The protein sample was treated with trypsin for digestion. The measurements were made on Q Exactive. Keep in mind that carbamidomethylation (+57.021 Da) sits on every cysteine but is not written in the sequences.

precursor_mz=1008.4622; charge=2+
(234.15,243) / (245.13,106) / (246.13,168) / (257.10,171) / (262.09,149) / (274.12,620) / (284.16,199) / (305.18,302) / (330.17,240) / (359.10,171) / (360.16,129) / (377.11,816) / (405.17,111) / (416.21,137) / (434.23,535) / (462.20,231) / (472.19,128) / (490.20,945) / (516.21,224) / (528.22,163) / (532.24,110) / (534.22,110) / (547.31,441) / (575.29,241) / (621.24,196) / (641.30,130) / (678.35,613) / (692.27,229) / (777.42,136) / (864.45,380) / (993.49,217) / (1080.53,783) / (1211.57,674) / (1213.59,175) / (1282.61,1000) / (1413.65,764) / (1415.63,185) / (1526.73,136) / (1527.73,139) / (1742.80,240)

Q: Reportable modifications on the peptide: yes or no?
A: Negative.

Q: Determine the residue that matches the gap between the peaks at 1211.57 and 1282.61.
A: Peak-to-peak difference 71.04; matches alanine (A), residue mass 71.04.

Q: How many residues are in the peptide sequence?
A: 18 amino acid residues.

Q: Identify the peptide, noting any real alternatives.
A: ICTDLMAMSESVMIEASK (0.99)

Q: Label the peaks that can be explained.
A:
  1282.61 y12
  490.20 b4
  377.11 int(CTD)
  1080.53 y10
  1413.65 y13
  1211.57 y11
  274.12 b2
  678.35 y6
  434.23 y4
  547.31 y5
  864.45 y8
  305.18 y3
  234.15 y2
  1742.80 y16
  330.17 int(TDL)
  462.20 a4
  993.49 y9
  359.10 int(CTD-H2O)
  246.13 a2
  262.09 int(CT)
  1527.73 y14 isotope
  416.21 y4-H2O
  1526.73 y14
  777.42 y7
  360.16 int(DLM)
  472.19 b4-H2O
  245.13 int(LM)

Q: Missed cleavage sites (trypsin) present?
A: None present.

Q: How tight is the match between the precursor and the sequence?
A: Error in ppm: +0.7 (calculated m/z 1008.4615).

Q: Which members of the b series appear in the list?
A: b2 and b4.